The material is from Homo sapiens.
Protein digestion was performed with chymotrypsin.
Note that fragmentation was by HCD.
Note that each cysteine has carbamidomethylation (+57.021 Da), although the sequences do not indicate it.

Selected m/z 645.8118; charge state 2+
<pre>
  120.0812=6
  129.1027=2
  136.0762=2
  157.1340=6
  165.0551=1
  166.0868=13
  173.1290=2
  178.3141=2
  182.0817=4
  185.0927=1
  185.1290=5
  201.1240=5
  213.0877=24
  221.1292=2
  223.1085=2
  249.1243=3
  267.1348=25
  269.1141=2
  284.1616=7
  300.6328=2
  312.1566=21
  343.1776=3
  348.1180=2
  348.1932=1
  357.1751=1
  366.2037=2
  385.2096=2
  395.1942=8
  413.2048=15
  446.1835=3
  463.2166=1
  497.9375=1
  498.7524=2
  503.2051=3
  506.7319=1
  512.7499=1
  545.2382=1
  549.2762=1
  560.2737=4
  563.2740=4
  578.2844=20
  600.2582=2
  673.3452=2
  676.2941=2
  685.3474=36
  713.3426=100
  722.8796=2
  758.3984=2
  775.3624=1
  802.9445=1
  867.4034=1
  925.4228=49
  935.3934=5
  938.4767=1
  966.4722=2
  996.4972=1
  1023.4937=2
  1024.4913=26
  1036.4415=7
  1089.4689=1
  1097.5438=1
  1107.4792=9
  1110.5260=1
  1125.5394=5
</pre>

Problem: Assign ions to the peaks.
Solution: 166.0868 [y1] | 267.1348 [y2] | 366.2037 [y3] | 578.2844 [y5] | 446.1835 [b3] | 503.2051 [b4] | 600.2582 [b5] | 300.6328 [b5^2+] | 713.3426 [b6] | 357.1751 [b6^2+] | 925.4228 [b8] | 463.2166 [b8^2+] | 1024.4913 [b9] | 512.7499 [b9^2+] | 1125.5394 [b10] | 563.2740 [b10^2+] | 249.1243 [y2-H2O] | 348.1932 [y3-H2O] | 560.2737 [y5-H2O] | 685.3474 [a6] | 996.4972 [a9] | 1097.5438 [a10] | 173.1290 [internal VT-CO] | 185.0927 [internal PD-CO] | 201.1240 [internal VT] | 213.0877 [internal PD] | 312.1566 [internal PDV] | 413.2048 [internal PDVT] | 120.0812 [F immonium]

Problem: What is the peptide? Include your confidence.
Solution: RCEGPIPDVTF
P(correct): 99%

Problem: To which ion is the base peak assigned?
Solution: Ion: b6. m/z: 713.3426. Corresponds to the first 6 residues (RCEGPI), charge 1+.

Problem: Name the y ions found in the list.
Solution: y1, y2, y3 and y5.

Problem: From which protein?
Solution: Alpha-1B-glycoprotein (A1BG, P04217), residues 422 to 432.